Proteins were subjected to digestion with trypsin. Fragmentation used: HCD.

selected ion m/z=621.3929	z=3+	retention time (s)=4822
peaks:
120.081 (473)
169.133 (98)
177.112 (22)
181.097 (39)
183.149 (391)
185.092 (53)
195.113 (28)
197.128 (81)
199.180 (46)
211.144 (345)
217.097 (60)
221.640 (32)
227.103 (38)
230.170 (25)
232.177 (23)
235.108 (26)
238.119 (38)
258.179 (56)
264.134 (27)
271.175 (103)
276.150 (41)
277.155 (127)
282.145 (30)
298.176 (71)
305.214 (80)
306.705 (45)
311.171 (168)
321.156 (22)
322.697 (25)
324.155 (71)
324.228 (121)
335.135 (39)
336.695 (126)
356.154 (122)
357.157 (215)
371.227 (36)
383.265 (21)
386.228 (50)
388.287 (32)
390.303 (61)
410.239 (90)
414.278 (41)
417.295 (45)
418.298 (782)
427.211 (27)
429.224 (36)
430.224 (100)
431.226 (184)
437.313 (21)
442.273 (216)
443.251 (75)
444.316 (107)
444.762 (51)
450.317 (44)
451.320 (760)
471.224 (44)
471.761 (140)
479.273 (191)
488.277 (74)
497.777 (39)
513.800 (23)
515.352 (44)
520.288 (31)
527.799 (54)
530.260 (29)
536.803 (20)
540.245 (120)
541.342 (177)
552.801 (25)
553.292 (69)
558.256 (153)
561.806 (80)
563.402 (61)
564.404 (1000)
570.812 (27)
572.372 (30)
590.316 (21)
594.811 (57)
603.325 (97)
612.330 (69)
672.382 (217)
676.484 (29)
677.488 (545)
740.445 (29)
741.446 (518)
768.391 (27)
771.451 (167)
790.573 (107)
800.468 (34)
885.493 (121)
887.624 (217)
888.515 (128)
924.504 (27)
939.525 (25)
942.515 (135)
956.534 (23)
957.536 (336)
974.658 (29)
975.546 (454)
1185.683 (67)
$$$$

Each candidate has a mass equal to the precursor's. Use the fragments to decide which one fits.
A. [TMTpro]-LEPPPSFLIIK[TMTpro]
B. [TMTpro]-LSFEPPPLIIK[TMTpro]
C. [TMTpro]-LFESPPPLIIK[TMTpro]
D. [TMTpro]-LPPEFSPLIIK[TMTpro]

D

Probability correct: 99%
What each peak is: 120.08 immonium F | 183.15 int. PL-CO | 185.09 int. SP | 195.11 int. PP | 211.14 int. PL | 217.10 int. FS-H2O | 227.10 int. PE | 235.11 int. FS | 298.18 int. SPL | 305.21 tag ion | 324.16 int. PPE | 324.23 int. PLI | 390.30 a(1) | 418.30 b(1) | 437.31 int. PLII | 444.32 y(5)++ | 451.32 y(1) | 471.22 int. PPEF | 515.35 b(2) | 558.26 int. PPEFS | 564.40 y(2) | 677.49 y(3) | 741.45 b(4) | 790.57 y(4) | 887.62 y(5) | 888.52 b(5) | 957.54 b(6)-H2O | 974.66 y(6) | 975.55 b(6) | 1185.68 b(8)